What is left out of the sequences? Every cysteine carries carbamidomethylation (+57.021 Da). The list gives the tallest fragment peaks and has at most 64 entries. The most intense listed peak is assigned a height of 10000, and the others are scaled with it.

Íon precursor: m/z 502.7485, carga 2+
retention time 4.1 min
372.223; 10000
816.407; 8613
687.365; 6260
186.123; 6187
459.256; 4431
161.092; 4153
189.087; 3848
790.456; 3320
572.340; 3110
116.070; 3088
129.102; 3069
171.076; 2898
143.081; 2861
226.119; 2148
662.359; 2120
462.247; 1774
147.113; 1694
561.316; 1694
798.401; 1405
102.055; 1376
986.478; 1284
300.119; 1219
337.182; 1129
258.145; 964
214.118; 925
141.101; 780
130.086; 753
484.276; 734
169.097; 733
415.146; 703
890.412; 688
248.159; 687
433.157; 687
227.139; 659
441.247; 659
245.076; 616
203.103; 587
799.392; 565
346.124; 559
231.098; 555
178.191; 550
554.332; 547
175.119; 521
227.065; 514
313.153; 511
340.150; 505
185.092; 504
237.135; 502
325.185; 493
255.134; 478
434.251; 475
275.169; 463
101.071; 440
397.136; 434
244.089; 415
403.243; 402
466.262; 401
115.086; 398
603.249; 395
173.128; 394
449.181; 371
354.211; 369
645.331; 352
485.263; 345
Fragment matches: 147.113 -> y1; 275.169 -> y2; 372.223 -> y3; 459.256 -> y4; 572.340 -> y5; 687.365 -> y6; 816.407 -> y7; 189.087 -> b2; 433.157 -> b4; 129.102 -> y1-H2O; 130.086 -> y1-NH3; 258.145 -> y2-NH3; 354.211 -> y3-H2O; 441.247 -> y4-H2O; 554.332 -> y5-H2O; 798.401 -> y7-H2O; 799.392 -> y7-NH3; 171.076 -> b2-H2O; 300.119 -> b3-H2O; 415.146 -> b4-H2O; 161.092 -> a2; 185.092 -> SP internal; 203.103 -> TE-CO internal; 226.119 -> PQ internal; 227.065 -> ED-H2O internal; 231.098 -> TE internal; 245.076 -> ED internal; 313.153 -> SPQ internal; 346.124 -> TED internal; 101.071 -> Imm-Q; 102.055 -> Imm-E
Assignment: STEDLSPQK
Confidence in the match: 99%
Formula: C41H69N11O18
Calculated monoisotopic mass: 1003.4822 Da
Precursor error: +0.2 ppm
Measured neutral mass: 1003.482 Da
Residues whose order the peaks leave open: S1-T2

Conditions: The study provides deep-scale proteomes of cell lines used in SARS-CoV-2 research (Calu-3, Caco-2, ACE2-transfected A549 and Vero E6) and follows proteome changes in Vero E6 cells on viral infection. It also builds spectral libraries for DIA and PRM assays of SARS-CoV-2 proteins. Enzymatic digestion was performed using trypsin. Spectrometer: Orbitrap Fusion Lumos.